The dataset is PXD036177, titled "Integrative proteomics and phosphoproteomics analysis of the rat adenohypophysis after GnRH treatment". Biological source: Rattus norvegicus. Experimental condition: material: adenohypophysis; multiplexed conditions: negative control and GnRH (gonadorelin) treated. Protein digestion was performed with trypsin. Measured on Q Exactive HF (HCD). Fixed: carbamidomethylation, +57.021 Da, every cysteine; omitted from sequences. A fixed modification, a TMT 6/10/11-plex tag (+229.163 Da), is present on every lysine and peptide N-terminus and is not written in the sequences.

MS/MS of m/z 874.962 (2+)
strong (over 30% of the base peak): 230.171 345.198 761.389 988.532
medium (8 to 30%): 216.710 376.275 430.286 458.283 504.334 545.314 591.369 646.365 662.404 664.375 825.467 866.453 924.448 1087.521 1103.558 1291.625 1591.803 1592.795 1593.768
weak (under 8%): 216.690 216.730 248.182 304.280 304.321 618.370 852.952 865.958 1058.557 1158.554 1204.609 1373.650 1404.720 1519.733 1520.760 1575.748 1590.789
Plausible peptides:
1) DISTN[+0.9840]YYASQK	0.99
Modified residues: deamidation on N5 | Monoisotopic mass: 1747.9034 Da | Explained intensity: 79% | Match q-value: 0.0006 | Organism: Rattus norvegicus | Observed mass: 1747.909 Da
Annotation:
230.17,intact tag
345.20,b1
376.28,y1
430.29,a2
458.28,b2
504.33,y2
545.31,b3
591.37,y3
618.37,a4
646.37,b4
662.40,y4
761.39,b5
825.47,y5
865.96,precursor-H2O++
866.45,precursor-NH3++
924.45,b6
988.53,y6
1087.52,b7
1103.56,y7
1158.55,b8
1204.61,y8
1291.63,y9
1373.65,b10
1404.72,y10